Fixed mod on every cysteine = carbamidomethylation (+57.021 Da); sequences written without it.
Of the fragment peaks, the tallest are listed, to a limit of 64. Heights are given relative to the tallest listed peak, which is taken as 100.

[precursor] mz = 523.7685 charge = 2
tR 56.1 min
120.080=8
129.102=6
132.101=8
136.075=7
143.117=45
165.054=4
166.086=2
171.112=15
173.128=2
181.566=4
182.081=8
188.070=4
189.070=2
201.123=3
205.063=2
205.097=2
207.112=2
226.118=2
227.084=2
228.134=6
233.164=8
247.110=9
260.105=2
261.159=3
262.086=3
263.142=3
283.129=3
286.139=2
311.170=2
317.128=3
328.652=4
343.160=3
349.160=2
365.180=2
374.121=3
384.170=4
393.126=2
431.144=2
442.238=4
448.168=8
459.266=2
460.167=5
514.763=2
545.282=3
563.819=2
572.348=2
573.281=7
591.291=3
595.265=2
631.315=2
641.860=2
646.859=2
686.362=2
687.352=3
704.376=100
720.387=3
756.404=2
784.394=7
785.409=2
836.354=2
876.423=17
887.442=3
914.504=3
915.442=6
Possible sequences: {"GLGDPRSTML": "very high, 99%"}
Molecular formula: C43H75N13O15S; Error: -0.2 ppm; Backbone bonds with an ion: 5 of 9; Protein's organism: Homo sapiens; Order taken from the database: G1-L2, P5-T8
Peak assignments:
120.080=8 = unknown
129.102=6 = unknown
132.101=8 = y1
136.075=7 = unknown
143.117=45 = a2
165.054=4 = unknown
166.086=2 = unknown
171.112=15 = b2
173.128=2 = unknown
181.566=4 = unknown
182.081=8 = unknown
188.070=4 = unknown
189.070=2 = unknown
201.123=3 = unknown
205.063=2 = unknown
205.097=2 = unknown
207.112=2 = unknown
226.118=2 = unknown
227.084=2 = unknown
228.134=6 = b3
233.164=8 = unknown
247.110=9 = unknown
260.105=2 = unknown
261.159=3 = unknown
262.086=3 = unknown
263.142=3 = y2
283.129=3 = unknown
286.139=2 = internal LGD
311.170=2 = unknown
317.128=3 = unknown
328.652=4 = unknown
343.160=3 = b4
349.160=2 = unknown
365.180=2 = unknown
374.121=3 = unknown
384.170=4 = unknown
393.126=2 = unknown
431.144=2 = unknown
442.238=4 = internal PRST
448.168=8 = unknown
459.266=2 = unknown
460.167=5 = unknown
514.763=2 = p-H2O^2
545.282=3 = unknown
563.819=2 = unknown
572.348=2 = unknown
573.281=7 = internal PRSTM
591.291=3 = unknown
595.265=2 = unknown
631.315=2 = unknown
641.860=2 = unknown
646.859=2 = unknown
686.362=2 = y6-H2O
687.352=3 = y6-NH3
704.376=100 = y6
720.387=3 = unknown
756.404=2 = unknown
784.394=7 = b8
785.409=2 = unknown
836.354=2 = unknown
876.423=17 = y8
887.442=3 = unknown
914.504=3 = unknown
915.442=6 = unknown

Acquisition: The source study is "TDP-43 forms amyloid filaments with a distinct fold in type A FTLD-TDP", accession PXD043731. Sample species: Homo sapiens. enzyme=chymotrypsin. Acquisition details: instrument Orbitrap Eclipse, fragmentation HCD.